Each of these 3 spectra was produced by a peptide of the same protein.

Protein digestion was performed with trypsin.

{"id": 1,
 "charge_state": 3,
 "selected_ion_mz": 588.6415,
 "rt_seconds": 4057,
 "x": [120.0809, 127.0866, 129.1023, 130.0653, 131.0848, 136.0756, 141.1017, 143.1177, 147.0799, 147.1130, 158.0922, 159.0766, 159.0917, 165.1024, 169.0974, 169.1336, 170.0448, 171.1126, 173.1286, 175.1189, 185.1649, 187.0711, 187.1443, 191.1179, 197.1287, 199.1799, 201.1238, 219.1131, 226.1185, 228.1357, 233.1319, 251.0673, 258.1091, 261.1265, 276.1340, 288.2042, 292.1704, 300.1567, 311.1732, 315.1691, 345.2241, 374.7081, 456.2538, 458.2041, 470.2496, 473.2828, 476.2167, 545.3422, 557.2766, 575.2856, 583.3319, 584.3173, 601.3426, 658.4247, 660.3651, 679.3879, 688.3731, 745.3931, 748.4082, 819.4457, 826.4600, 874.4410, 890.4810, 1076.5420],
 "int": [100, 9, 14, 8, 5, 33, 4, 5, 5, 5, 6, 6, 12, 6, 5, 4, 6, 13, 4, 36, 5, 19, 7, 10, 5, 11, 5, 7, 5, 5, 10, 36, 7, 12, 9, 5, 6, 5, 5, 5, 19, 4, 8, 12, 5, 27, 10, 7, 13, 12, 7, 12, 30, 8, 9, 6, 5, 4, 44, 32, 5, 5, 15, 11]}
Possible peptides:
1) M[Oxidation]LNTVIGEAAFQQGLR, very high, 99%
Explained peaks: [(120.08, "imm. F"), (143.12, "internal-IG-28"), (158.09, "y1-17"), (159.08, "internal-GE-28"), (171.11, "internal-IG"), (173.13, "internal-TV-28"), (175.12, "y1"), (187.07, "internal-GE"), (191.12, "internal-AF-28"), (197.13, "b2-64"), (201.12, "internal-TV"), (219.11, "internal-AF"), (228.14, "internal-LN"), (233.13, "a2"), (258.11, "internal-GEA"), (261.13, "b2"), (276.13, "internal-FQ"), (288.20, "y2"), (300.16, "internal-IGE"), (311.17, "b3-64"), (345.22, "y3"), (374.71, "y6^2"), (456.25, "y4-17"), (458.20, "b4-18"), (473.28, "y4"), (476.22, "b4"), (557.28, "b5-18"), (575.29, "b5"), (584.32, "y5-17"), (601.34, "y5"), (688.37, "b6"), (745.39, "b7"), (748.41, "y6"), (819.45, "y7"), (874.44, "b8"), (890.48, "y8"), (1076.54, "y10")]

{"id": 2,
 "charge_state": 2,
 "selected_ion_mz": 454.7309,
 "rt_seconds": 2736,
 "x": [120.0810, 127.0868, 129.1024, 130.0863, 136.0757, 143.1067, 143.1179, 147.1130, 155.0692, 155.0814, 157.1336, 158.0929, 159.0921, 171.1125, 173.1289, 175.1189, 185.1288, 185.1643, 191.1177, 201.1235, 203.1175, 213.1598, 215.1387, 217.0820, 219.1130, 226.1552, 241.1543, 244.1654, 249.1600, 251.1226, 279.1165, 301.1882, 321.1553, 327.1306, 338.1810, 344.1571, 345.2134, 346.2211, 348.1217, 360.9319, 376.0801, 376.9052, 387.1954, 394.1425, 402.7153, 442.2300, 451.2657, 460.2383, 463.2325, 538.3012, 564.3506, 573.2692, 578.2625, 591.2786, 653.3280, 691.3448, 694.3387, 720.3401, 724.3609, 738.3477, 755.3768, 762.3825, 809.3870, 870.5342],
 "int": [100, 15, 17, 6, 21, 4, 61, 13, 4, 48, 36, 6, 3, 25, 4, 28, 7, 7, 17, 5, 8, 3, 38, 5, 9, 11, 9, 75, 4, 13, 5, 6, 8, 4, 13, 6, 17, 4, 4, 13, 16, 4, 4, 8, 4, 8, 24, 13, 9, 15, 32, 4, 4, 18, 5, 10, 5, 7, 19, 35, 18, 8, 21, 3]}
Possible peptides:
1) VAFMDTPK, very high, 99%
Explained peaks: [(120.08, "imm. F"), (129.10, "y1-18"), (130.09, "y1-17"), (143.12, "a2"), (147.11, "y1"), (171.11, "b2"), (191.12, "internal-AF-28"), (217.08, "internal-DT"), (219.11, "internal-AF"), (226.16, "y2-18"), (244.17, "y2"), (251.12, "internal-FM-28"), (279.12, "internal-FM"), (345.21, "y3"), (348.12, "internal-MDT"), (394.14, "internal-FMD"), (442.23, "y4-18"), (460.24, "y4"), (573.27, "y5-18"), (591.28, "y5"), (720.34, "y6-18"), (738.35, "y6"), (809.39, "y7")]

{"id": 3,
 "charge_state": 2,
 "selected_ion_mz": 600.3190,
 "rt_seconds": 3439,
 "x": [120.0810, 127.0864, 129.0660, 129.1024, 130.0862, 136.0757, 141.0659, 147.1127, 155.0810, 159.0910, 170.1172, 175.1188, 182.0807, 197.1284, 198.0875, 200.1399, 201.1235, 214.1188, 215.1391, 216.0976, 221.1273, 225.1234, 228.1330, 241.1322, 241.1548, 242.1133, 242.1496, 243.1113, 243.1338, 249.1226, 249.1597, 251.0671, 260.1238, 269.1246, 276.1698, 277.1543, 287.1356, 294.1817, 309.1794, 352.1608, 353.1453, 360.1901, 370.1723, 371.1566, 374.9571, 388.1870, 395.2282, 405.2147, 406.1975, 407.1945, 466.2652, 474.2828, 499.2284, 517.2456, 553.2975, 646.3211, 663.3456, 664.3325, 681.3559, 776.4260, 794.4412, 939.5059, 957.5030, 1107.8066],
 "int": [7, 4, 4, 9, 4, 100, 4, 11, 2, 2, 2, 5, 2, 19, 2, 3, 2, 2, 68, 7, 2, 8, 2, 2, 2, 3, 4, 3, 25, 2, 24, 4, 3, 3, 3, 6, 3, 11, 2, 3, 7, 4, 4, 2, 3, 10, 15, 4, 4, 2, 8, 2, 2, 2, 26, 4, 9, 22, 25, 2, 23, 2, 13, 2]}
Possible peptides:
1) ELYIQSATFK, very high, 99%
Explained peaks: [(120.08, "imm. F"), (129.10, "y1-18"), (130.09, "y1-17"), (136.08, "imm. Y"), (147.11, "y1"), (198.09, "internal-QS-18"), (215.14, "a2"), (216.10, "internal-QS"), (221.13, "internal-TF-28"), (225.12, "b2-18"), (242.11, "internal-SAT-18"), (242.15, "internal-IQ"), (243.13, "b2"), (249.12, "internal-TF"), (260.12, "internal-SAT"), (269.12, "internal-QSA-18"), (276.17, "y2-18"), (277.15, "y5^2"), (287.14, "internal-QSA"), (294.18, "y2"), (388.19, "b3-18"), (395.23, "y3"), (405.21, "internal-YIQ"), (406.20, "b3"), (407.19, "internal-SATF"), (466.27, "y4"), (553.30, "y5"), (663.35, "y6-18"), (664.33, "y6-17"), (681.36, "y6"), (776.43, "y7-18"), (794.44, "y7"), (957.50, "y8")]

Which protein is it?
Aminopeptidase (PTSG_02947, F2U3T3, Salpingoeca rosetta).

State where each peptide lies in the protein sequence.
ELYIQSATFK (57-66), VAFMDTPK (191-198), MLNTVIGEAAFQQGLR (405-420).

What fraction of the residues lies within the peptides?
Coverage by residue: 34 of 878 (4%).